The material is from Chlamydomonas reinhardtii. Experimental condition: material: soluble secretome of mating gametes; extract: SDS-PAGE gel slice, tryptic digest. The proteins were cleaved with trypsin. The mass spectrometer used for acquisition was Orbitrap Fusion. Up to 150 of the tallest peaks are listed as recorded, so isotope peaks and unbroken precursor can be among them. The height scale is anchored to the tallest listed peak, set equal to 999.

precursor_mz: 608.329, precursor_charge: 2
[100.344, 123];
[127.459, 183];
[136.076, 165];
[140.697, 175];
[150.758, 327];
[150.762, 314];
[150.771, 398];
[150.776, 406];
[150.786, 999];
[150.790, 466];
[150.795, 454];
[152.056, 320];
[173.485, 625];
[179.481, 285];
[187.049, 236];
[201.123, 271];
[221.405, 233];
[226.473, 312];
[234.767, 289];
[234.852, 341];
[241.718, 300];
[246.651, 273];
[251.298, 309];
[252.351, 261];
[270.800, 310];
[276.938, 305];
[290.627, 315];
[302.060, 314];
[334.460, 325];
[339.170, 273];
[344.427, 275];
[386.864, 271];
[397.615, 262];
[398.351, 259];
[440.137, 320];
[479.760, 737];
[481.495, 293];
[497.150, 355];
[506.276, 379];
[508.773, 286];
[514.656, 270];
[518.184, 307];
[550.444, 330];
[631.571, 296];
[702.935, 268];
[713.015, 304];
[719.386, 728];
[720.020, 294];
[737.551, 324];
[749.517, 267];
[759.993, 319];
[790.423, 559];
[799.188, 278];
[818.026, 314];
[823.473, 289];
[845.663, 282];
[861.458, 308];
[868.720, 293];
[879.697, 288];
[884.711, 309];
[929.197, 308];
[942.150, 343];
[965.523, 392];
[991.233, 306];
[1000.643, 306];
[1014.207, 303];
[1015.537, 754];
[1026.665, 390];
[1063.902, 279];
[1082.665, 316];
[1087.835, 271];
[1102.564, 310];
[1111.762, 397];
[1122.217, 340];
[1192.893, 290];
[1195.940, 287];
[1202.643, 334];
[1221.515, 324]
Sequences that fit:
1. ISGPAANVMTVR [0.99]
Modified residues: none
Formula: C51H90N16O16S
Monoisotopic mass: 1214.6441 Da
Matched intensity: 15%
Bonds covered: 7 of 11
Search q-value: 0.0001
Peak annotations:
y4: 506.28
y6: 719.39
y7: 790.42
y8: 861.46
y9^2+: 479.76
y10: 1015.54
y11: 1102.56
b2: 201.12